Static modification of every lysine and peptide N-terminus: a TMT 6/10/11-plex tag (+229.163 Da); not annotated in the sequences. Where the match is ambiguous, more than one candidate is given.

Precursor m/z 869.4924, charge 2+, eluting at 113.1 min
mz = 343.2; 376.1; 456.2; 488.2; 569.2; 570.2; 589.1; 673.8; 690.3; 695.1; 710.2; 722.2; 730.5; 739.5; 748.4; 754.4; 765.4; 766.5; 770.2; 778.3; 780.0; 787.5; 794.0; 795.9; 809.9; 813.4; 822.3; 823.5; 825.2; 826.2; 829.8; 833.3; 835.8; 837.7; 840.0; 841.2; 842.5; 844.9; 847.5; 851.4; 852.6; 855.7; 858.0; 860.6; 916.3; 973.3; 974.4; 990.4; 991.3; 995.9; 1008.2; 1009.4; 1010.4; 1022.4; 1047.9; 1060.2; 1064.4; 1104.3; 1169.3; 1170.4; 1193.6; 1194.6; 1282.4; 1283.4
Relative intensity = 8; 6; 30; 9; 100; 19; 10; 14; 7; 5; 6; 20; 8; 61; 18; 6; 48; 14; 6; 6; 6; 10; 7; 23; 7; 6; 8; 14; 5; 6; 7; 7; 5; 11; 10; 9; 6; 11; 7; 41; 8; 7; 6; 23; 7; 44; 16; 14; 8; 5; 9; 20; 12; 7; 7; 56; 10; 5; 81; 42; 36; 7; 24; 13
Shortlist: {"LILPVGPAGGNQMLE": "99%"}
Calculated monoisotopic mass: 1736.9698 Da
Mass error: +0.3 ppm
Share of listed intensity explained: 46%
Fragment annotation: 343.2 b1, 456.2 b2, 569.2 b3, 570.2 b3 iso1, 765.4 b5, 766.5 b5 iso1, 822.3 b6, 860.6 prec-H2O 2+, 916.3 y9, 973.3 y10, 974.4 y10 iso1, 990.4 b8, 991.3 b8 iso1, 1169.3 y12, 1170.4 y12 iso1, 1282.4 y13, 1283.4 y13 iso1

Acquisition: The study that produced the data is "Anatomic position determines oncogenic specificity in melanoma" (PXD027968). Sample: Homo sapiens. Experimental condition: strain: WM3918; material: melanoma cells; genotype: CRKL overexpression; extract: anti-V5 immunoprecipitation; multiplexed groups: V5-tagged CRKL bait (6 replicates) and untagged CRKL control (5 replicates). The protein sample was treated with trypsin for digestion. Data were collected with CID fragmentation on Orbitrap Fusion Lumos. MS2 resolution: low (0.5 m/z tolerance).